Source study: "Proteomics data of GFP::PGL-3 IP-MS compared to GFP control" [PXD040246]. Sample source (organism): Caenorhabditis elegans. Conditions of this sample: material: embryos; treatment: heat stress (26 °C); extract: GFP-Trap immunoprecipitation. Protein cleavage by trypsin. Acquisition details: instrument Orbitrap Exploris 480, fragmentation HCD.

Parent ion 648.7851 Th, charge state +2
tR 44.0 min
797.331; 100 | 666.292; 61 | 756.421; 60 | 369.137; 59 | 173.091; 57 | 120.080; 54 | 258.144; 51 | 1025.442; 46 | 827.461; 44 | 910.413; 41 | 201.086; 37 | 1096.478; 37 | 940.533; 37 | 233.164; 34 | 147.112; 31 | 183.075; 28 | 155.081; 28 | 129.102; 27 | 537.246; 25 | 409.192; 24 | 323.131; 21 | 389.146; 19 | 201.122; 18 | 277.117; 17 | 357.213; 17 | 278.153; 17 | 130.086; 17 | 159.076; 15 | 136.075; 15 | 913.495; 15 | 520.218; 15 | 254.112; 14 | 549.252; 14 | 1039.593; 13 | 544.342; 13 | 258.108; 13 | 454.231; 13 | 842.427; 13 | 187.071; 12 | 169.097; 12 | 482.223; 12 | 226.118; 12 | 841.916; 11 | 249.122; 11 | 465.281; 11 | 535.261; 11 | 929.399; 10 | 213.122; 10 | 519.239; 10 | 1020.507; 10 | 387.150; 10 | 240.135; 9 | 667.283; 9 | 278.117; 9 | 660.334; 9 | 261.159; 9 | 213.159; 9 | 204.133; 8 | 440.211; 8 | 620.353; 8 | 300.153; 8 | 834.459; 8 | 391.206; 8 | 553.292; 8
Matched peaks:
y1 +K 147.112
y2 +M 278.153
y3 +M 409.192
y4 +Q 537.246
y5 +E 666.292
y6 +M 797.331
y7 +L 910.413
y8 +D 1025.442
y9 +A 1096.478
b2 +EA 201.086
b4 +AD 387.150
y1-H2O 129.102
y1-NH3 130.086
y4-H2O 519.239
y4-NH3 520.218
b2-H2O 183.075
b3-H2O 254.112
b4-H2O 369.137
b5-H2O 482.223
a2 173.091
int. AD-CO 159.076
int. AD 187.071
int. EQ 258.108
int. ADL 300.153
int. MEQ 389.146
Leading candidate: EAADLMEQMMK (99%)
Formula: C52H89N13O19S3
Calculated monoisotopic mass: 1295.5560 Da
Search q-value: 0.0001
Protein match: Protein kinase domain-containing protein (CELE_F52B5.2, Q20643)
Stretches of unproven order: E1-A2